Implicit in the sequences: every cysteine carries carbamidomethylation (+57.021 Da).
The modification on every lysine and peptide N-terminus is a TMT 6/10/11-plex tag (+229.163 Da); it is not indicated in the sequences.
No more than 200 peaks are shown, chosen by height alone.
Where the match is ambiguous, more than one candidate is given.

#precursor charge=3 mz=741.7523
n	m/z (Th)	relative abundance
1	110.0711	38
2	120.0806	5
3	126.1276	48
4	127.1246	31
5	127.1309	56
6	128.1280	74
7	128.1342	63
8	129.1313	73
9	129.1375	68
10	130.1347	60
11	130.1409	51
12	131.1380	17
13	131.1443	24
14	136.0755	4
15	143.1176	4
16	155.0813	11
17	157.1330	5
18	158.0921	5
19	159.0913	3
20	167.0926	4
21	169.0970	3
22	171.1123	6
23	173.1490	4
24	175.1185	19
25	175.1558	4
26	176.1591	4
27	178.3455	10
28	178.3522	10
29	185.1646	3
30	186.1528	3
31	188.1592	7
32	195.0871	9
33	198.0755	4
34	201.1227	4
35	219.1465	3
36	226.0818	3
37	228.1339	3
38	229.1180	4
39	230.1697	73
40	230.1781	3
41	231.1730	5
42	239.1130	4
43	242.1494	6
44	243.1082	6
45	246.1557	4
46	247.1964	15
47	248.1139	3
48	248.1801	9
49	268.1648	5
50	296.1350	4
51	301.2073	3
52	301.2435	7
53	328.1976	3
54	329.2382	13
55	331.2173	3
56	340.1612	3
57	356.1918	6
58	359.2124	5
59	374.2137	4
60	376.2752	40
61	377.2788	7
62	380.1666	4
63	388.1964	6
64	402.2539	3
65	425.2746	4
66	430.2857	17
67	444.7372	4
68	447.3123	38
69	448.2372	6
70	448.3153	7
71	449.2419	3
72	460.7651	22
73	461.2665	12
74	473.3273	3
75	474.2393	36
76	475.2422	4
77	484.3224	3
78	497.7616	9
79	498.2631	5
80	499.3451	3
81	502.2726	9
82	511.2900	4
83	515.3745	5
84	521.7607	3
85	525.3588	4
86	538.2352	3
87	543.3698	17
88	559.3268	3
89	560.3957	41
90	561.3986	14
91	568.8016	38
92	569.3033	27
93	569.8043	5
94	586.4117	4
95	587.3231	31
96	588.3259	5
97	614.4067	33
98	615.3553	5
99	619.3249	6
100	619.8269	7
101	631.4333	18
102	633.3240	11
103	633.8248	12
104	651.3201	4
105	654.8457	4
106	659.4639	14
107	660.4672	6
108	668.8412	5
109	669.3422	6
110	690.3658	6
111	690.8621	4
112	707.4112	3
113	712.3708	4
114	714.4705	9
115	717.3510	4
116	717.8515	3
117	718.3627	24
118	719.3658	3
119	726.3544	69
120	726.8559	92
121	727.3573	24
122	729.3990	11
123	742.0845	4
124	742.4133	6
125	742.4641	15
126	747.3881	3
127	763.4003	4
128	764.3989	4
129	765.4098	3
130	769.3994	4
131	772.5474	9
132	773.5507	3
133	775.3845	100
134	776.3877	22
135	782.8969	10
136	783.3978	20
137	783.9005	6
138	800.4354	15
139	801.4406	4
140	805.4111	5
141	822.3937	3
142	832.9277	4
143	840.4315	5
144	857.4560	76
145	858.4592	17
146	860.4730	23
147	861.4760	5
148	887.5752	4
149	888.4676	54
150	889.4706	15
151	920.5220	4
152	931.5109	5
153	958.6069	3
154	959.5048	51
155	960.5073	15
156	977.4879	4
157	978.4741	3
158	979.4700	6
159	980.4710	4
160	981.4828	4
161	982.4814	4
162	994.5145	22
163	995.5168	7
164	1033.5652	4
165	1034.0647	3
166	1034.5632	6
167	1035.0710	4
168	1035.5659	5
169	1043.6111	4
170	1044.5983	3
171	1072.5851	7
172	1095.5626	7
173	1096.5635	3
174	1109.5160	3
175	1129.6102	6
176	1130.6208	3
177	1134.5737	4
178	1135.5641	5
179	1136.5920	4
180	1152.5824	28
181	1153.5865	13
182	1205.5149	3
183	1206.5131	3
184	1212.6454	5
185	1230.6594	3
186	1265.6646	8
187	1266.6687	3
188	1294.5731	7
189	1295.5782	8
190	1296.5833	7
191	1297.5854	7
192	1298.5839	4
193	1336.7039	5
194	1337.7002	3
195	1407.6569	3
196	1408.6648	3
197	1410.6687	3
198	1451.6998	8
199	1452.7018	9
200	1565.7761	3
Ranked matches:
1. W[Dioxidation]KDTDEADLVLAK	90%
Mods: dioxidation on W1; Chemical formula: C91[13C]12H166N19[15N]3O31; Calculated monoisotopic mass: 2222.2403 Da; Precursor error: -2.3 ppm
Fragment annotation: 726.8559 = b(8)++ iso1, 128.1280 = tag reporter, 129.1313 = tag reporter, 230.1697 = intact tag, 726.3544 = b(8)++, 129.1375 = tag reporter, 128.1342 = tag reporter, 130.1347 = tag reporter, 127.1309 = tag reporter, 130.1409 = tag reporter, 126.1276 = tag reporter, 560.3957 = y(3), 376.2752 = y(1), 568.8016 = b(5)++, 447.3123 = y(2), 127.1246 = tag reporter, 569.3033 = b(5)++ iso1, 727.3573 = b(8)++ iso2, 131.1443 = tag reporter, 460.7651 = b(3)++, 543.3698 = y(3)-NH3, 131.1380 = tag reporter, 430.2857 = y(2)-NH3, 659.4639 = y(4), 561.3986 = y(3) iso1, 461.2665 = b(3)++ iso1, 633.8248 = b(6)++ iso1, 633.3240 = b(6)++, 782.8969 = b(9)++, 1452.7018 = b(8) iso1, 772.5474 = y(5), 1451.6998 = b(8), 377.2788 = y(1) iso1, 448.3153 = y(2) iso1, 448.2372 = b(1), 669.3422 = b(7)++ iso1, 660.4672 = y(4) iso1, 569.8043 = b(5)++ iso2, 231.1730 = intact tag iso1, 668.8412 = b(7)++, 887.5752 = y(6), 717.3510 = b(8)-H2O++, 920.5220 = b(3), 1136.5920 = b(5), 511.2900 = b(4)++, 449.2419 = b(1) iso1, 717.8515 = b(8)-H2O++ iso1, 773.5507 = y(5) iso1, 159.0913 = imm W, 958.6069 = y(7)

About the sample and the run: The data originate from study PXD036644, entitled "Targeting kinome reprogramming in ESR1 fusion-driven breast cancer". Species in the dataset: Homo sapiens and Mus musculus. Sample details: material: patient-derived xenograft tumor; clinical group: ER-positive breast cancer; fraction: 05. Digestion: trypsin. Setup: LTQ Orbitrap, HCD.